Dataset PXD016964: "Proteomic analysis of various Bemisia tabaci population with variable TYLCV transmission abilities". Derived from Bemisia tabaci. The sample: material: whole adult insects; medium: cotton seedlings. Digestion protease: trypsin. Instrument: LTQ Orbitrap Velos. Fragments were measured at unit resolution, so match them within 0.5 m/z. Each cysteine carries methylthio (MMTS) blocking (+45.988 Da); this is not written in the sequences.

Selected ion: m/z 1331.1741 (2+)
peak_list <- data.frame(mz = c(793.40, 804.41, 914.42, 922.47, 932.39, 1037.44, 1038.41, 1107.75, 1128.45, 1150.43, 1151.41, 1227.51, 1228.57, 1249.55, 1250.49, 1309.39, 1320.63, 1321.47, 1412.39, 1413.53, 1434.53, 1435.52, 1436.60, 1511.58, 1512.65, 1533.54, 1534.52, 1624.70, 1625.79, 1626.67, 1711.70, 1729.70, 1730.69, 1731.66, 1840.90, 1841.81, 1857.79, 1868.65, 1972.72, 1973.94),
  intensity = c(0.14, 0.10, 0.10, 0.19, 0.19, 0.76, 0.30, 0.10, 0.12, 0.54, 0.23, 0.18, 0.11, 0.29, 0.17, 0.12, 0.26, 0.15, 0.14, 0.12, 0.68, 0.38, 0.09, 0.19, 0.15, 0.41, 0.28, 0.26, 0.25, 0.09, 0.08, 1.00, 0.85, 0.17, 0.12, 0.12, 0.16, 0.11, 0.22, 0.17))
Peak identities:
- 793.40: y_6
- 922.47: y_7 +E
- 1037.44: y_8 +D
- 1150.43: y_9 +I
- 1249.55: y_10 +V
- 1320.63: y_11 +A
- 1434.53: y_12 +N
- 1533.54: y_13 +V
- 1729.70: y_15 +PV
- 1857.79: y_16 +Q
- 1972.72: y_17 +D
- 1107.75: y_19^2+ +LQ
- 804.41: b_8
- 932.39: b_9 +Q
- 1128.45: b_11 +PV
- 1227.51: b_12 +V
- 1412.39: b_14 +NA
- 1511.58: b_15 +V
- 1624.70: b_16 +I
- 1868.65: b_18 +DE
- 914.42: b_9-18
- 1711.70: y_15-18 or a_17
- 1038.41: y_8 isotope
- 1151.41: y_9 isotope
- 1228.57: b_12 isotope
- 1250.49: y_10 isotope
- 1321.47: y_11 isotope
- 1413.53: b_14 isotope
- 1435.52: y_12 isotope
- 1512.65: b_15 isotope
- 1534.52: y_13 isotope
- 1625.79: b_16 isotope
- 1730.69: y_15 isotope
Peptide call: AAAYALQDQPVVNAVIDENEIVYR [99%]
Calculated mass: 2660.3446 Da | Mass error: -4.1 ppm | Cleavages seen: 12 of 23 | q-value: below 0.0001 | Organism: Bemisia tabaci | Precursor neutral mass: 2660.334 Da | Order not fixed by the main ion series: A1-A5, L6-Q7, P10-V11, N19-R24